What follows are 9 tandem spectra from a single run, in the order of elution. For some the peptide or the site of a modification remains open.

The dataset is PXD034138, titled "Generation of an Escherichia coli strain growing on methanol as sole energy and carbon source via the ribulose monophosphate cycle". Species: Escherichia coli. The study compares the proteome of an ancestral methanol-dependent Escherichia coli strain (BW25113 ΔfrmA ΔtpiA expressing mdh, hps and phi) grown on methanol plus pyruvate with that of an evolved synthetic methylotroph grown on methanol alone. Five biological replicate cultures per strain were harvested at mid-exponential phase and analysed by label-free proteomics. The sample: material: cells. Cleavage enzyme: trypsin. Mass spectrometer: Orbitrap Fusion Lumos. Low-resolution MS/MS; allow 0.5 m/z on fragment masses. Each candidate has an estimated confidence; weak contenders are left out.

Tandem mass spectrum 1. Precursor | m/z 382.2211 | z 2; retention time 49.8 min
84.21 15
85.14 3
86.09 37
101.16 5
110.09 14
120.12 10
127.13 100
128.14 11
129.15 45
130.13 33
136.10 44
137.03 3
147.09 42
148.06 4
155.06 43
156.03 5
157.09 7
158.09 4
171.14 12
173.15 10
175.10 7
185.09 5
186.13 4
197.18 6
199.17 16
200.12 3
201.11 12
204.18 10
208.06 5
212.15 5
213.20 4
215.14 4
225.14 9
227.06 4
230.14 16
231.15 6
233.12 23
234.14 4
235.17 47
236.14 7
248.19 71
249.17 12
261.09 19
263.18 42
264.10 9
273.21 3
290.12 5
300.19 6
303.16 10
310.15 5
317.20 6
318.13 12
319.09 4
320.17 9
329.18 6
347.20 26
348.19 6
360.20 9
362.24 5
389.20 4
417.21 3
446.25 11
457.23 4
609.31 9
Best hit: GPYVVTK
Match probability: 0.99
Modifications: none
Calculated monoisotopic mass: 762.4276 Da
Precursor error: +0.1 ppm
Matched peaks: 127.13 -> a2, 248.19 -> y2, 129.15 -> y1-H2O, 136.10 -> imm(Y), 155.06 -> b2, 147.09 -> y1, 347.20 -> y3, 230.14 -> y2-H2O, 318.13 -> b3, 446.25 -> y4, 609.31 -> y5, 329.18 -> y3-H2O, 300.19 -> b3-H2O, 290.12 -> a3, 389.20 -> a4, 417.21 -> b4

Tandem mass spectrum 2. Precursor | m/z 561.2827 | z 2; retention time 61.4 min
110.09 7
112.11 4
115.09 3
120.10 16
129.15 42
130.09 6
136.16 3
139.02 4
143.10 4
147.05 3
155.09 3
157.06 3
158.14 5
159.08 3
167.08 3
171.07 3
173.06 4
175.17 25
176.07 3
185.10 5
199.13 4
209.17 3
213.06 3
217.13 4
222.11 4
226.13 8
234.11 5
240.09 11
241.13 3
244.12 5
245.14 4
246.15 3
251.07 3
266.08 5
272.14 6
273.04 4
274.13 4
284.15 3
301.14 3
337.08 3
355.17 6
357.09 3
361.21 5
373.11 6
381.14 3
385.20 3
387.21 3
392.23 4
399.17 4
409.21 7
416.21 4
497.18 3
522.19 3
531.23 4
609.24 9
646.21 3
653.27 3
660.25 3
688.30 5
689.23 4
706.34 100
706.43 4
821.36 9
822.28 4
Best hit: [Carbamyl]-EKDPSLSFR
Match probability: 0.80
Also possible: none of these (0.20)
Matched peaks: 706.34 -> y6, 175.17 -> y1, 120.10 -> imm(F), 609.24 -> y5, 821.36 -> y7, 409.21 -> y3, 399.17 -> b3-NH3, 416.21 -> b3, 822.28 -> y7 iso1, 173.06 -> b1, 522.19 -> y4, 157.06 -> y1-H2O, 301.14 -> b2, 284.15 -> b2-NH3

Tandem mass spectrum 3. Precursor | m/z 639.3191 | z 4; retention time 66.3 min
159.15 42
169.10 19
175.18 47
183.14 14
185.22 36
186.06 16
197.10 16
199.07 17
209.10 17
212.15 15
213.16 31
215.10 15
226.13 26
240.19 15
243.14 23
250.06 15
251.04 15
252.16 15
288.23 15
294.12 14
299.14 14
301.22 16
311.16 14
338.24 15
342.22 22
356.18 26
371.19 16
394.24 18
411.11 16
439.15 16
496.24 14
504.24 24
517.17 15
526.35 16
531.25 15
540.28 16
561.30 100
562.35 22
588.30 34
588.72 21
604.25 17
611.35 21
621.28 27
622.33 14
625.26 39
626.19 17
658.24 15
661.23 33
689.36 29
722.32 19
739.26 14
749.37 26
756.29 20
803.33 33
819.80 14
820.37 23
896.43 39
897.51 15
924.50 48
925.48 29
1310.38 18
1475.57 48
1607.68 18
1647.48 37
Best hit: NQRPELWHNYN[Deamidated]GQINKGESIR
Match probability: 0.65
Also possible: NQRPELWHN[Deamidated]YNGQINKGESIR (0.15); none of these (0.20)
The fragments leave the site open.
Matched peaks for the first candidate: 561.30 -> y5, 924.50 -> b7, 175.18 -> y1, 159.15 -> imm(W), 625.26 -> b5, 896.43 -> a7, 588.30 -> b9^2, 803.33 -> y7, 925.48 -> b7 iso1, 689.36 -> y6, 226.13 -> b2-NH3, 504.24 -> y4, 820.37 -> b13^2, 243.14 -> b2, 562.35 -> y5 iso1, 626.19 -> b5 iso1, 371.19 -> a3, 531.25 -> b8^2, 215.10 -> a2, 288.23 -> y2, 496.24 -> b4

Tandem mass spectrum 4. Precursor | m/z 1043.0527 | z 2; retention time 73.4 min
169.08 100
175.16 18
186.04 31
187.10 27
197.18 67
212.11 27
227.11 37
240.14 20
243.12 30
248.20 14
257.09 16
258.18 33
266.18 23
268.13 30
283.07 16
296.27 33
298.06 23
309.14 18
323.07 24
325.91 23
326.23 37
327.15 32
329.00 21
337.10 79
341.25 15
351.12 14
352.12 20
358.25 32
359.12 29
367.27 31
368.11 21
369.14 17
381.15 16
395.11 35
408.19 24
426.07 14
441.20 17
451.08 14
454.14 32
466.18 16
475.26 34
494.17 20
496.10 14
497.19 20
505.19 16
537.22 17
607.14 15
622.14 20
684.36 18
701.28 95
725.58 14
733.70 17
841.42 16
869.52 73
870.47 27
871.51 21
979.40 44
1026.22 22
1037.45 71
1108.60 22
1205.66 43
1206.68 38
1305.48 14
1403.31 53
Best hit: GQGEAAPVVAPAPAPAPEVQTK
Match probability: 0.90
Modifications: none
Calculated monoisotopic mass: 2084.0902 Da
Precursor error: +0.3 ppm
Matched peaks: 169.08 -> b2-NH3, 701.28 -> y6, 869.52 -> y8, 1037.45 -> y10, 1205.66 -> y12, 1206.68 -> y12 iso1, 475.26 -> y4, 186.04 -> b2, 243.12 -> b3, 870.47 -> y8 iso1, 1108.60 -> y11, 497.19 -> b6-NH3, 684.36 -> y6-NH3, 248.20 -> y2, 496.10 -> b6-H2O, 426.07 -> b5-NH3

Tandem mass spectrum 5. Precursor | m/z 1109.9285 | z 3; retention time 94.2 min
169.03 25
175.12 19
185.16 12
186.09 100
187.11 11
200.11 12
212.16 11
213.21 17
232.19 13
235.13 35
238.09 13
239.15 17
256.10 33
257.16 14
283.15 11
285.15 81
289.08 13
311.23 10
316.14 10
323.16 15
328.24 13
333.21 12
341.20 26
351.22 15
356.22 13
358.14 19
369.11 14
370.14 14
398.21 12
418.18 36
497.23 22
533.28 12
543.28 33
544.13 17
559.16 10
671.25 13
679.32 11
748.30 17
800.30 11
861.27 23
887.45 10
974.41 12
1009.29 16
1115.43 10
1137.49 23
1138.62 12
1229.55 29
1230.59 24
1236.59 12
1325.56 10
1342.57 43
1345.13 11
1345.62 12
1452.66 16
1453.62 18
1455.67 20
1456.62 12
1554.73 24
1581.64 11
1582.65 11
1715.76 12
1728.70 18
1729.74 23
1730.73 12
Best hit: unidentified

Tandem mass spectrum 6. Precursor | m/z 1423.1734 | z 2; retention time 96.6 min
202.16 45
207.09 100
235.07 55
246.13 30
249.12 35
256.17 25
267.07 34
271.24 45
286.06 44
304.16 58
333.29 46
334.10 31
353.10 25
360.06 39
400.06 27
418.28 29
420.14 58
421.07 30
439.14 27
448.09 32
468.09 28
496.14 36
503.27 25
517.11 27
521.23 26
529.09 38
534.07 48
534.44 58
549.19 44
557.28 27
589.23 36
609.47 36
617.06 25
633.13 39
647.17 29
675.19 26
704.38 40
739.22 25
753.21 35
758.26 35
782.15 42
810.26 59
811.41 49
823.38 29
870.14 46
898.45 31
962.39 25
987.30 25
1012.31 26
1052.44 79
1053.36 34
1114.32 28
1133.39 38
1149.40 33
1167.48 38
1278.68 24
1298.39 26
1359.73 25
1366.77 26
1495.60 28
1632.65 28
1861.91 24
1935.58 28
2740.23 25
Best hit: AYSTDSNMLGATHEAKDLEYLNSSVK at M+1
Match probability: 0.99
Modifications: none
Calculated monoisotopic mass: 2843.3284 Da
Matched peaks: 207.09 -> a2, 1052.44 -> y9, 810.26 -> y7, 420.14 -> y4, 304.16 -> b3-H2O, 534.44 -> y5, 235.07 -> b2, 333.29 -> y3, 870.14 -> b8, 1167.48 -> y10, 1053.36 -> y9 iso1, 246.13 -> y2, 647.17 -> y6, 1495.60 -> y13, 1632.65 -> y14, 517.11 -> y5-NH3, 675.19 -> b13^2, 1012.31 -> a10, 1366.77 -> y12, 739.22 -> b7, 1861.91 -> y17, 1278.68 -> y11-NH3

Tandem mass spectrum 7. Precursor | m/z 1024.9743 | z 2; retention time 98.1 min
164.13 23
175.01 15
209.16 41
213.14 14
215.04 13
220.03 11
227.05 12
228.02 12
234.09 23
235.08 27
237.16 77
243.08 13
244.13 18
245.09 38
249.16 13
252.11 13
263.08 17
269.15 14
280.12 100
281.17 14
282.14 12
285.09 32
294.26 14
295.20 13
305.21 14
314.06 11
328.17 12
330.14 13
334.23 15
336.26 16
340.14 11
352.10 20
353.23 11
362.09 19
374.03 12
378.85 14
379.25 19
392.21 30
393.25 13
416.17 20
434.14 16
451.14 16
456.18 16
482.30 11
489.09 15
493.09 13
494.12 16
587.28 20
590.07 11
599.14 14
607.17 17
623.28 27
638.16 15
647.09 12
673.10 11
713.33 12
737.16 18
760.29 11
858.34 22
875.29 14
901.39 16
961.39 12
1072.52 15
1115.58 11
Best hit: [Carbamyl]-VHVDEYDVDVIDSQSASK
Match probability: 0.75
Also possible: none of these (0.25)
Matched peaks: 280.12 -> b2, 392.21 -> y4, 623.28 -> b5, 234.09 -> y2, 379.25 -> b3, 607.17 -> y6, 494.12 -> b4, 901.39 -> b7, 305.21 -> y3, 252.11 -> a2, 1115.58 -> b9

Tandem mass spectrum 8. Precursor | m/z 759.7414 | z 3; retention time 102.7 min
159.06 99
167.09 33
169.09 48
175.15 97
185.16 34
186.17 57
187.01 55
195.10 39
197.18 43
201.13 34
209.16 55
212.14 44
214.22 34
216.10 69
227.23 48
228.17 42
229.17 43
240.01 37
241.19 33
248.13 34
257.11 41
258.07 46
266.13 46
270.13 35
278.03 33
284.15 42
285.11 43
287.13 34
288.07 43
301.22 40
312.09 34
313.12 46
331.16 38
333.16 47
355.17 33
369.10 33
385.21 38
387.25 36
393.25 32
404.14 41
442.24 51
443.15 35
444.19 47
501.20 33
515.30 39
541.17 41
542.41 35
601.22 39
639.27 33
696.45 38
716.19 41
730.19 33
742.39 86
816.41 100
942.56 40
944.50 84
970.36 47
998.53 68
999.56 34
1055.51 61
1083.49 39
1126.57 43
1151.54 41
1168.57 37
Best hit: [Carbamyl]-AAESRPAPFLIHQESNVIVR
Match probability: 0.35
Also possible: none of these (0.65)
Matched peaks: 816.41 -> y7, 175.15 -> y1, 944.50 -> y8, 186.17 -> b2, 1083.49 -> b10, 387.25 -> y3, 287.13 -> a3

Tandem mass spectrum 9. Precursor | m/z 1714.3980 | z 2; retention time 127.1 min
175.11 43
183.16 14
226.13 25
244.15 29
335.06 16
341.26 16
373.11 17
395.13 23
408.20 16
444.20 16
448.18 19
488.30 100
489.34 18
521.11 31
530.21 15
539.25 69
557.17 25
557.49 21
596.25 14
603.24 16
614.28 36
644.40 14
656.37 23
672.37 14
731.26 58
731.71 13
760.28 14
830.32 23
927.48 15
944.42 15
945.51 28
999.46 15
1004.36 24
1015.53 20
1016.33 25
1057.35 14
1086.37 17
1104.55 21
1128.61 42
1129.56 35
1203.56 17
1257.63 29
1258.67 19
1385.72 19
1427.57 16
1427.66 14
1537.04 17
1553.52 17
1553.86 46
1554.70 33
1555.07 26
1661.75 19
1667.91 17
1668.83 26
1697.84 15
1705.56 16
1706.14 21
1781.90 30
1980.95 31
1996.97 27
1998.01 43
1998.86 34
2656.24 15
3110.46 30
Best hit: EADKLGYNLVVLDSQNNPAKELANVQDLTVR at M+1
Match probability: 0.95
Modifications: none
Calculated monoisotopic mass: 3425.7791 Da
Matched peaks: 488.30 -> y4, 539.25 -> b5-H2O, 731.26 -> y6, 1553.86 -> y14, 175.11 -> y1, 1128.61 -> y10, 614.28 -> b6, 1129.56 -> y10 iso1, 1554.70 -> y14 iso1, 1781.90 -> y16, 1257.63 -> y11, 1996.97 -> y18, 557.17 -> b5, 1004.36 -> b9, 830.32 -> y7, 1015.53 -> y9, 1258.67 -> y11 iso1, 1385.72 -> y12, 489.34 -> y4 iso1, 1667.91 -> y15, 1086.37 -> b10-NH3, 444.20 -> b4, 603.24 -> y5, 944.42 -> y8, 999.46 -> y18^2, 927.48 -> y8-NH3, 596.25 -> b6-H2O, 760.28 -> b7-NH3, 183.16 -> b2-H2O